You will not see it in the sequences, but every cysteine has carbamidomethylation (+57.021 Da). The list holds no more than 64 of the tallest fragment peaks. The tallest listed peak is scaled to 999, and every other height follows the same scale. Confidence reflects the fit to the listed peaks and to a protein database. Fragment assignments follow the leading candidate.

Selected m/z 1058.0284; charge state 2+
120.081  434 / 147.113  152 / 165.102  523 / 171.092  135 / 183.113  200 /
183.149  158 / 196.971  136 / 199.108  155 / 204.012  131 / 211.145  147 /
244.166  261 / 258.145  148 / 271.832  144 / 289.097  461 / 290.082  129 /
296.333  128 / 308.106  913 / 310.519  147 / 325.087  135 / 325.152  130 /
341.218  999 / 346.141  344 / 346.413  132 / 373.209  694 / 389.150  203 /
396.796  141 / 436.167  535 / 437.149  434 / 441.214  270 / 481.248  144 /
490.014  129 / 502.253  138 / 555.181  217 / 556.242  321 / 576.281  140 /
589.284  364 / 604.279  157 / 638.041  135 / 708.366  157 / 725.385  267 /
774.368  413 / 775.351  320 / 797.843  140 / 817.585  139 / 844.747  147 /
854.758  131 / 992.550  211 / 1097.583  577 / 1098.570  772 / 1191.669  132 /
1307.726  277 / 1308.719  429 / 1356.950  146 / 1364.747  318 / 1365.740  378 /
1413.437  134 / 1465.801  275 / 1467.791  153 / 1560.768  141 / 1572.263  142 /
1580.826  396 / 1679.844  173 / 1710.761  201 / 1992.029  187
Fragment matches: [(147.113, "y1 +K"), (373.209, "y3 +PE"), (502.253, "y4 +E"), (589.284, "y5 +S"), (774.368, "y7 +GQ"), (1097.583, "y10 +PLL"), (1307.726, "y12 +PL"), (1364.747, "y13 +G"), (1465.801, "y14 +T"), (1580.826, "y15 +N[Deamidated]"), (308.106, "b2 +FC"), (436.167, "b3 +Q"), (258.145, "y2-H2O"), (120.081, "imm. F"), (1308.719, "y12 13C"), (1365.740, "y13 13C")]
Putative peptide: FCQVN[Deamidated]TGPLPLLGQSEPEK
Match confidence: 98%
Mods: deamidation on N5
Chemical formula: C93H147N23O31S
Monoisotopic mass: 2114.0354 Da
Error: +3.2 ppm
Explained intensity: 38%
Bond coverage: 12 of 18
From protein: D-glutamate cyclase, mitochondrial (DGLUCY, Q7Z3D6)
Taxon: Homo sapiens
Observed mass: 2114.042 Da
Order not shown by the fragments: F1-C2, P8-L9, P10-L12, G13-Q14, P17-E18

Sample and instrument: The analysed material came from Homo sapiens. Experimental condition: clinical group: histologically normal; time: adult; material: heart; extract: basic reversed-phase peptide fractionation; method: basic reversed-phase fractionation, LTQ Orbitrap Elite; fraction: 17. Proteins were proteolysed with trypsin. Peptide fragmentation: HCD.